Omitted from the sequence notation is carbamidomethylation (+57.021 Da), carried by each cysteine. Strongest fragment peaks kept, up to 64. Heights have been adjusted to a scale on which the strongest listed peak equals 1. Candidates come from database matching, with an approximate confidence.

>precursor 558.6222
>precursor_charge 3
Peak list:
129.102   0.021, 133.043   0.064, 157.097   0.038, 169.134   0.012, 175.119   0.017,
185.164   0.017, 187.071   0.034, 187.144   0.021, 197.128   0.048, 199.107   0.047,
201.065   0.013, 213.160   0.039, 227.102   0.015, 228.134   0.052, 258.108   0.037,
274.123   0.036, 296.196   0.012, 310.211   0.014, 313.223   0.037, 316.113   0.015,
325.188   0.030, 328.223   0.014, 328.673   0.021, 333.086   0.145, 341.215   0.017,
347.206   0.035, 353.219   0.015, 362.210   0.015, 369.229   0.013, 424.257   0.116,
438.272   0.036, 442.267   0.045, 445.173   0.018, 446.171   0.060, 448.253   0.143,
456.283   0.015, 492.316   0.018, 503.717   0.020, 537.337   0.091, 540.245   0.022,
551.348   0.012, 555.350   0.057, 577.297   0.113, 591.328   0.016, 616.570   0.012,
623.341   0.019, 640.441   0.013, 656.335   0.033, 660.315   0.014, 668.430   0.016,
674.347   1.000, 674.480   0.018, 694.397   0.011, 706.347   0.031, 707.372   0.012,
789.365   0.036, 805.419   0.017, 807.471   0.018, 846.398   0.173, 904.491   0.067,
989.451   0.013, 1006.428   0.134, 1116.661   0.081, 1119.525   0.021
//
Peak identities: 175.119 y1 +R, 347.206 y3 +TA, 448.253 y4 +T, 577.297 y5 +E, 674.347 y6 +P, 789.365 y7 +D, 846.398 y8 +G, 1006.428 y9 +C, 503.717 y9(2+), 157.097 b2 +VG, 228.134 b3 +A, 341.215 b4 +L, 442.267 b5 +T, 555.350 b6 +I, 668.430 b7 +L, 656.335 y6-H2O, 328.673 y6-H2O(2+), 424.257 b5-H2O, 537.337 b6-H2O, 129.102 a2, 313.223 a4, 640.441 a7, 199.107 int. PE-CO, 227.102 int. PE, 274.123 int. LC, 310.211 int. LTI-H2O, 328.223 int. LTI, 333.086 int. CGD, 446.171 int. LCGD, 133.043 immonium C(cam)
Best candidate: VGALTILCGDPETTAR [99%]
Theoretical neutral mass: 1672.8454 Da
Precursor error: -0.4 ppm
Bonds covered: 13 of 15
Organism: Trichoplusia ni
Neutral mass: 1672.845 Da

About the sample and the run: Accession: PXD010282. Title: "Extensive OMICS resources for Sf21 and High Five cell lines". Species listed for the study: Spodoptera frugiperda and Trichoplusia ni. Recorded for this sample: strain: High Five; material: cells; extract: tryptic peptides, high pH reversed-phase prefractionated; method: MaxQuant Andromeda peak list, HCD FTMS. Enzyme: trypsin. Fragment peaks have been charge-reduced to 1+ wherever their charge could be determined.